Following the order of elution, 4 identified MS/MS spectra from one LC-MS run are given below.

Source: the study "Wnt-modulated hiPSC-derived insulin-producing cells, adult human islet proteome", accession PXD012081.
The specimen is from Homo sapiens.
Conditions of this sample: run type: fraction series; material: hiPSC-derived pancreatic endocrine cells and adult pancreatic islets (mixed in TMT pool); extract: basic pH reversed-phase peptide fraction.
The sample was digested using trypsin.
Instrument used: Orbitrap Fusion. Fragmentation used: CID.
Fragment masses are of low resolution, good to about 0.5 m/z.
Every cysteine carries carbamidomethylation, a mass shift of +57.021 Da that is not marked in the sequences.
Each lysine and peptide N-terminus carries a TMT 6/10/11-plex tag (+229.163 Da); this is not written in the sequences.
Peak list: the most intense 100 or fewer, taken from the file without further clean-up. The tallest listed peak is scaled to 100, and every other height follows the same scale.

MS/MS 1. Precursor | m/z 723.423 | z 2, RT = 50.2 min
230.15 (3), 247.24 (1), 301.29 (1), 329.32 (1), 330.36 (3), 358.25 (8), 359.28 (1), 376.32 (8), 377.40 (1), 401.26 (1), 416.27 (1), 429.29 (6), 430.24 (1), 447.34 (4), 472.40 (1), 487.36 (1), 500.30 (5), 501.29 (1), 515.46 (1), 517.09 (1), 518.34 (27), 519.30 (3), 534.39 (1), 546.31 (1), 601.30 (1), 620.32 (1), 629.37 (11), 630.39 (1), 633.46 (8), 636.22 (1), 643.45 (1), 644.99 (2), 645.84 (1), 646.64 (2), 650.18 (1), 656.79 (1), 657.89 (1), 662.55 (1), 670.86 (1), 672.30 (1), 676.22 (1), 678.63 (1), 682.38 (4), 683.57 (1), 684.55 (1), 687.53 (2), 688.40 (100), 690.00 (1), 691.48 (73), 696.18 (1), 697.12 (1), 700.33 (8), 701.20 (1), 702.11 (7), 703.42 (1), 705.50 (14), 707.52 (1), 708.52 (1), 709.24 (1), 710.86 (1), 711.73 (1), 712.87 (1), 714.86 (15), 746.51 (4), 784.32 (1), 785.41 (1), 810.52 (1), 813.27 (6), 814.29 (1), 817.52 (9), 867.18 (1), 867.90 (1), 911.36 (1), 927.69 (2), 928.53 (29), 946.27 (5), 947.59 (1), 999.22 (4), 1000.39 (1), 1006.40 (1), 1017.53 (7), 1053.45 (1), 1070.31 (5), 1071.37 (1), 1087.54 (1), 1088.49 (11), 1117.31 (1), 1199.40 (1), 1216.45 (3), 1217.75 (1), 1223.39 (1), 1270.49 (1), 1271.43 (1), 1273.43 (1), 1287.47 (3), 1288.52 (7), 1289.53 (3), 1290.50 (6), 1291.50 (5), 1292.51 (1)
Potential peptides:
* QAAEALDAAK | high, 99%
Share of listed intensity explained: 30%
Protein: Intestinal-type alkaline phosphatase (ALPI, P09923)
Species: Homo sapiens
Residues whose order the peaks leave open: A3-E4
Peak annotations:
928.53 b7
518.34 y3
629.37 b4
1088.49 y9
817.52 y6
633.46 y4
700.33 b5
376.32 y1
1017.53 y8
746.51 y5
447.34 y2
682.38 b5-H2O
519.30 y3 isotope
330.36 a1
630.39 b4 isotope
701.20 b5 isotope
377.40 y1 isotope
683.57 b5-H2O isotope

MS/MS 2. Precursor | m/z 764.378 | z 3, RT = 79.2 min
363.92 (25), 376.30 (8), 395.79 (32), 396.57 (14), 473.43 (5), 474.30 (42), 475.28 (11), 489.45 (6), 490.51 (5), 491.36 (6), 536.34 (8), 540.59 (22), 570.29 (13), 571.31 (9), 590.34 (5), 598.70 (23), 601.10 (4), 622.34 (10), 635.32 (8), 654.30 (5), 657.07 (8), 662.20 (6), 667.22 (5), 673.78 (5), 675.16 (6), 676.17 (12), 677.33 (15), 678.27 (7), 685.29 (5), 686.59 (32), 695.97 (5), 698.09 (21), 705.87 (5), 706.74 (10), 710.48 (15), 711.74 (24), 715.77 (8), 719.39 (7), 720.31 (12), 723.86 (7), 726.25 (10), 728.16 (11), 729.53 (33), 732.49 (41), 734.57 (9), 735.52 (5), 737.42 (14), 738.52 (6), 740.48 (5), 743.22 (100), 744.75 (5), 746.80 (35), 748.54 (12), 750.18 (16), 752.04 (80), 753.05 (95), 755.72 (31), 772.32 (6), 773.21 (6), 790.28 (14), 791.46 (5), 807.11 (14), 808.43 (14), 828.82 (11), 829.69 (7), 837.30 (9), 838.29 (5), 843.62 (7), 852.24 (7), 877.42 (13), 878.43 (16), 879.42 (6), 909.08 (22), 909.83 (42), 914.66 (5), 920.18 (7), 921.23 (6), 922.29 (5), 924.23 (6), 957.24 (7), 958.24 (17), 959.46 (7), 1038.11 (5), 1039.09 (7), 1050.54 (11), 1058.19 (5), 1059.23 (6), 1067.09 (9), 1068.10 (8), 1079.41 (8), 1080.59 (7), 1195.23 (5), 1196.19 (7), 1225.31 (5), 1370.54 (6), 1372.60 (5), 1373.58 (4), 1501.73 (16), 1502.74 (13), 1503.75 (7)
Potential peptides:
* RAM(+15.99)ADPEVQQIMSDPAMR | fairly high, 95%
Share of listed intensity explained: 28%
Protein: Stress-induced-phosphoprotein 1 (STIP1, P31948)
Species: Homo sapiens
Residues whose order the peaks leave open: R1-D5, P6-Q9, S13-D14, A16-M17
Peak annotations:
743.22 b11(2+)
909.83 b14(2+)
474.30 y4
395.79 b5(2+)
686.59 b10(2+)
958.24 b15(2+)
1501.73 y13
677.33 b10-H2O(2+)
808.43 b12(2+)
790.28 b5 or y7-NH3
1502.74 y13 isotope
676.17 y6
475.28 y4 isotope
622.34 b9(2+)
772.32 b5-H2O
1059.23 b17(2+)

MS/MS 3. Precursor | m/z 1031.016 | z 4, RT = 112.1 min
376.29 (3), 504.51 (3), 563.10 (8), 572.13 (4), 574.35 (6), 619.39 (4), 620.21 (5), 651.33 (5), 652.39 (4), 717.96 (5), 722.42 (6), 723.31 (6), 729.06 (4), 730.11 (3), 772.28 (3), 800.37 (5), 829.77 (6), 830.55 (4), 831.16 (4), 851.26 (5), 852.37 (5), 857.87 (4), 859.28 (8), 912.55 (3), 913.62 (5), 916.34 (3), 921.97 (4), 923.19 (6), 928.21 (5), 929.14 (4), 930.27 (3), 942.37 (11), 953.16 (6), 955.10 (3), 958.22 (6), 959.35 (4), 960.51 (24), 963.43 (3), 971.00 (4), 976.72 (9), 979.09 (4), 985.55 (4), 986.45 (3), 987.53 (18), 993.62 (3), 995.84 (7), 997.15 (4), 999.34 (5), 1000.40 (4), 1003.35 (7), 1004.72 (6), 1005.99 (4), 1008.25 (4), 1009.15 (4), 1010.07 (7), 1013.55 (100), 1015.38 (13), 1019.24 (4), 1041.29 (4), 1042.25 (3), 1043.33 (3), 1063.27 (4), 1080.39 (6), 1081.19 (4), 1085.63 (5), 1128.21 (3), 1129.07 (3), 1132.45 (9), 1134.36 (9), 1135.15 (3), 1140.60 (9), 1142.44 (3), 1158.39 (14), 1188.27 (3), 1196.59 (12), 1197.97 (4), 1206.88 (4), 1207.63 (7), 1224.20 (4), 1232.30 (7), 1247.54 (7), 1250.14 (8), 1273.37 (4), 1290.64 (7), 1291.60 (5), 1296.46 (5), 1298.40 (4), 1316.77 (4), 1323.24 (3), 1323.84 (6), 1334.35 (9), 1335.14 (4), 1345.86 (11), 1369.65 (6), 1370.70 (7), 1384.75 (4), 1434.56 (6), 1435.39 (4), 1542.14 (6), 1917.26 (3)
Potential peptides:
* LSSGPEQITLEASSTEGHPGAPSPQHTDQTEAFQK | high, 99%
Share of listed intensity explained: 24%
Protein: Pyridoxal-dependent decarboxylase domain-containing protein 1 (PDXDC1, Q6P996)
Species: Homo sapiens
Residues whose order the peaks leave open: L1-G4, P5-E6, Q7-E11, A12-S23, P24-H26, T27-E31, F33-Q34
Peak annotations:
1013.55 a8
942.37 b26(3+)
1134.36 b31(3+)
1232.30 b23(2+)
722.42 y4
574.35 b4
651.33 y3
800.37 b6
1384.75 b11
376.29 y1

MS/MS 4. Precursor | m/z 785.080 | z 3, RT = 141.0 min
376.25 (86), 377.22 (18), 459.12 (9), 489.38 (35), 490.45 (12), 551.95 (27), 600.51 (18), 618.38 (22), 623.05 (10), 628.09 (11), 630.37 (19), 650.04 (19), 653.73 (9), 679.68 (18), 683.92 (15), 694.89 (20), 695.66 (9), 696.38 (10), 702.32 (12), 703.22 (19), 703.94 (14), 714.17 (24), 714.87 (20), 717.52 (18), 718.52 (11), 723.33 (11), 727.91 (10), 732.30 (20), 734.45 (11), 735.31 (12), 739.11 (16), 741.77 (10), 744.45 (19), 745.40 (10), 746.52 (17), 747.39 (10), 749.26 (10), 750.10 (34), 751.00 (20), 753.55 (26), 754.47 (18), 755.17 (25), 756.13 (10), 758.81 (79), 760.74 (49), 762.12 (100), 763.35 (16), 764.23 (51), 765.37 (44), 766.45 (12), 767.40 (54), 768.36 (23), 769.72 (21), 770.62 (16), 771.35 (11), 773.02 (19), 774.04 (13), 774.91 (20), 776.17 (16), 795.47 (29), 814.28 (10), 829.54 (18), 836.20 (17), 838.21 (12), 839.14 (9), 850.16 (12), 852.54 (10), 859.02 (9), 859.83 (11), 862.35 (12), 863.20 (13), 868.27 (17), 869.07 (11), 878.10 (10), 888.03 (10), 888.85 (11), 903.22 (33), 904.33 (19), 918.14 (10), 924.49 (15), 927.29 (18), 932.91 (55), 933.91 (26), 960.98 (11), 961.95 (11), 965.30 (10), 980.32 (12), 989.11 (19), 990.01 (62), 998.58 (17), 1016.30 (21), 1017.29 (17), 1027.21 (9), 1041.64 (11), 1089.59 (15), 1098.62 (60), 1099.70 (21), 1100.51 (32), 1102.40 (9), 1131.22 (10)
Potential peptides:
* SEALSSVLDQEEAM(+15.99)EIK | fairly high, 90%
Share of listed intensity explained: 16%
Protein: TP53-binding protein 1 (TP53BP1, Q12888)
Species: Homo sapiens
Residues whose order the peaks leave open: S1-L4, S5-E11, E12-A13
Peak annotations:
376.25 y1
932.91 b15(2+)
765.37 y4
489.38 y2
618.38 y3
694.89 b11(2+)
630.37 b4 or b10(2+)
377.22 y1 isotope
490.45 y2 isotope
766.45 y4 isotope
862.35 y13(2+)